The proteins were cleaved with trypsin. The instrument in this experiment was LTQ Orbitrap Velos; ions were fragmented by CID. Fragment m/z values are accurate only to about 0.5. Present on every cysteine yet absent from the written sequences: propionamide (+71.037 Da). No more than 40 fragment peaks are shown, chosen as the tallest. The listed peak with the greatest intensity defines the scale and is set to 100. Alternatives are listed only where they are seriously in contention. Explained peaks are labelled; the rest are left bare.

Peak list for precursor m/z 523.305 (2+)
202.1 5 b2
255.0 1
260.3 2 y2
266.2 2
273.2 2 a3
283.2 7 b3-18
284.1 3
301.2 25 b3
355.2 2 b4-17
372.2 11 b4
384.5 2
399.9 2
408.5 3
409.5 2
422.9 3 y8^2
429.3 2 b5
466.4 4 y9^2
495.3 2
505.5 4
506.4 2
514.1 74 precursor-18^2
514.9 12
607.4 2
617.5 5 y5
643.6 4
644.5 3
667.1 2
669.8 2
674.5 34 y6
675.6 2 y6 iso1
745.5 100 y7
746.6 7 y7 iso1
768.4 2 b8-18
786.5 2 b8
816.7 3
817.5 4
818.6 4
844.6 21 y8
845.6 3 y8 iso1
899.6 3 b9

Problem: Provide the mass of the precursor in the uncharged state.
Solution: 1044.595 Da = 2 × (m/z − 1.00728).

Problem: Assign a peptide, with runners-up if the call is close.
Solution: {"NSVAGPFIIK": "secure, 99%"}